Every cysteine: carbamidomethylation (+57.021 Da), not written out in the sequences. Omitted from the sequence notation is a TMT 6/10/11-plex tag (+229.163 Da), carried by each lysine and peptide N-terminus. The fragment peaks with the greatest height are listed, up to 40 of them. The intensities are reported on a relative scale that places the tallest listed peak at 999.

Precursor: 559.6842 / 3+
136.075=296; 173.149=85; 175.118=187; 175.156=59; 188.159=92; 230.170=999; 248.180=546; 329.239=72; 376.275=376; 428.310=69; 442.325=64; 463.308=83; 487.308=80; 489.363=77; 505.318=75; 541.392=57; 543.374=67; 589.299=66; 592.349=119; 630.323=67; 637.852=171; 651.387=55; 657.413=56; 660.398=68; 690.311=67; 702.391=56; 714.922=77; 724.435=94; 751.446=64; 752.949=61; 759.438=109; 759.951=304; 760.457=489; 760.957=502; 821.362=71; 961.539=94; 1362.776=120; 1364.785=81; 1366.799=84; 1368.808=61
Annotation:
  376.28 y(1)+ +K
  505.32 y(2)+ +E
  589.30 b(3)+ +TEE
  702.39 b(4)+ +I
  651.39 b(7)++ +KLE
  487.31 y(2)-H2O+
  230.17 intact tag
Interpretation: TEEIKLEK
Probability: 90%
Error: -1.3 ppm; Intensity explained: 27%; Cleavages seen: 4 of 7; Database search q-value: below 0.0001; Source protein: Histone-lysine N-methyltransferase 2C (KMT2C, Q8NEZ4); Measured neutral mass: 1676.031 Da

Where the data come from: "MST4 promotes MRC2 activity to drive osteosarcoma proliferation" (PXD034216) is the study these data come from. Sample origin: Homo sapiens. Sample details: strain: SaOS-2; material: osteosarcoma cells; tmt mix: MST4 overexpression and empty vector control, three replicates each. Digestion of the proteins employed trypsin. The spectra come from Orbitrap Fusion, and fragmentation was by HCD.